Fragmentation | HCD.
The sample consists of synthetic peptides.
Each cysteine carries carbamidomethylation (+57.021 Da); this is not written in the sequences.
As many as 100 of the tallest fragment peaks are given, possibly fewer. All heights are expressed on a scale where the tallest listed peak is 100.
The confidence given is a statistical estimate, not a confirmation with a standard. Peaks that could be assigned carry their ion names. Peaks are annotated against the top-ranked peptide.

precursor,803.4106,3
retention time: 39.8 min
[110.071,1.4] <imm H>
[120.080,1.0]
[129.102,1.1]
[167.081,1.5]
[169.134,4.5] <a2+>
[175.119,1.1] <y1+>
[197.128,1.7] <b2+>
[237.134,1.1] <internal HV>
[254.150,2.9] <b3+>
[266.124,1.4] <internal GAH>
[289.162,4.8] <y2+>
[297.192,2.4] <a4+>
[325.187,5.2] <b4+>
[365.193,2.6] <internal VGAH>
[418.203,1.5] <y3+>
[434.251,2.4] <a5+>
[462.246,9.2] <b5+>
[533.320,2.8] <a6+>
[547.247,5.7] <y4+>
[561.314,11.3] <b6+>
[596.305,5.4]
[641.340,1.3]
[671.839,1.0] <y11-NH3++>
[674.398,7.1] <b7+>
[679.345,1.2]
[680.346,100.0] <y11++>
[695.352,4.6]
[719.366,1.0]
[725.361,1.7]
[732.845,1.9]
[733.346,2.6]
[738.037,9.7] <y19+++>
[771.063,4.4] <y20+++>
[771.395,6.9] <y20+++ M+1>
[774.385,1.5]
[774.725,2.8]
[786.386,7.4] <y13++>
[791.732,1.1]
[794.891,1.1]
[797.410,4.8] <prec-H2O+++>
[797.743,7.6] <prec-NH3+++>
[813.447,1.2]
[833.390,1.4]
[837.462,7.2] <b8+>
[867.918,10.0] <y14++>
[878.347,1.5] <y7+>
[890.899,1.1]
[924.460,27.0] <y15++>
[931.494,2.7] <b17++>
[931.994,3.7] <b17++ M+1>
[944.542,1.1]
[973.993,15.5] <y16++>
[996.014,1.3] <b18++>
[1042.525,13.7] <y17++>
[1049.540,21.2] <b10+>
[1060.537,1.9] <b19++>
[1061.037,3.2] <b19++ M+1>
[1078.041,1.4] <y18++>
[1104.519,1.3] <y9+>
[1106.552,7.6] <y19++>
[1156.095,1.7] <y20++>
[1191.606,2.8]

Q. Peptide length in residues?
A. 21 residues.

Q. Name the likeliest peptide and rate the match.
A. PVGAHVLYPDVRLLSEDEENR
ID confidence: 99%